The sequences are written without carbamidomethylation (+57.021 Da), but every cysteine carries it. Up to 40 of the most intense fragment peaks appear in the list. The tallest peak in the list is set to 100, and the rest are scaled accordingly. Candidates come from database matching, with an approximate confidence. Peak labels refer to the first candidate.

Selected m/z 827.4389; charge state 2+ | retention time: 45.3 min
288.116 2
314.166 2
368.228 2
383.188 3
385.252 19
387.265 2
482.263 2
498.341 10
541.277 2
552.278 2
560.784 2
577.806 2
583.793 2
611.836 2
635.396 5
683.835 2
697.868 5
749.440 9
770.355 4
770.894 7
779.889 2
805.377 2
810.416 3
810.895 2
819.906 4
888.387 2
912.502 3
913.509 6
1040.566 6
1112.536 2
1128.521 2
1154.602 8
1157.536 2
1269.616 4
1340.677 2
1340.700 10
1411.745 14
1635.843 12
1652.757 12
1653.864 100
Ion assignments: 288.12 internal-EAS, 314.17 b3, 368.23 y3-NH3, 383.19 b4-H2O, 385.25 y3, 482.26 b5-H2O, 498.34 y4, 577.81 y9^2+, 635.40 y5, 683.84 b12^2+, 697.87 y12-NH3^2+, 749.44 y6, 770.89 y13^2+, 912.50 y7, 1040.57 y8, 1154.60 y9, 1269.62 b11, 1340.70 y11, 1411.75 y12, 1653.86 parent
Candidate: LEASVNQYNHIPLR
Chance of being right: 99%
Modified residues: none
Calculated monoisotopic mass: 1652.8635 Da
Explained intensity: 76%
Neutral mass: 1652.863 Da
Order not fixed by the main ion series: S4-V5, L13-R14

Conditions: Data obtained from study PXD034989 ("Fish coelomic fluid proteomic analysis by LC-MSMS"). The protease used was trypsin. Instrument | timsTOF Pro.